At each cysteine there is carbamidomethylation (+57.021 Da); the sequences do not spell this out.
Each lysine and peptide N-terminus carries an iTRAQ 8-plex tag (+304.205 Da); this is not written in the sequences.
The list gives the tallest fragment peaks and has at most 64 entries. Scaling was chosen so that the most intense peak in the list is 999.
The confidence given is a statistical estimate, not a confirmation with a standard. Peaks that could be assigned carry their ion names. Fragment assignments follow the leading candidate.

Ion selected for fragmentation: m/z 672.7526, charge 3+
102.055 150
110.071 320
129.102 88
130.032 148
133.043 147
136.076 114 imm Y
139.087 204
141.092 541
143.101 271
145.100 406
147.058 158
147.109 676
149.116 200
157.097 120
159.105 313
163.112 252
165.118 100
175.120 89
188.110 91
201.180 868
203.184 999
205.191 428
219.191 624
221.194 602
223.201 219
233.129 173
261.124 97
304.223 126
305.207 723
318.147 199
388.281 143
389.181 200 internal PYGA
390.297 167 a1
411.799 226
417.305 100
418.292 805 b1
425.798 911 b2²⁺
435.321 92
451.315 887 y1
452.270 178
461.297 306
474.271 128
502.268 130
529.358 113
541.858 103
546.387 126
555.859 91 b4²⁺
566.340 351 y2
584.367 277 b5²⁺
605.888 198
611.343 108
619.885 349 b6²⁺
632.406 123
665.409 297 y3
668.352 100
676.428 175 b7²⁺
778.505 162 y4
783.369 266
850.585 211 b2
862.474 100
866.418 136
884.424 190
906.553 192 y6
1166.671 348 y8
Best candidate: LKPYGALVDK
Est. probability: 99%
Modified residues: only the fixed ones
Formula: C73[13C]21H158N21[15N]3O23
Share of listed intensity explained: 31%
Bonds covered: 8 of 9
Observed mass: 2015.236 Da
Residues whose order the peaks leave open: P3-Y4

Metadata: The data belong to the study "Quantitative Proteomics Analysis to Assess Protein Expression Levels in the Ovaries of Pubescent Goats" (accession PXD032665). Organism: Capra hircus. Sample details: strain: Anhui white goat; material: ovary; itraq mix: prepubertal and pubertal ovaries. Proteolysis: trypsin. Note that the instrument was Q Exactive HF.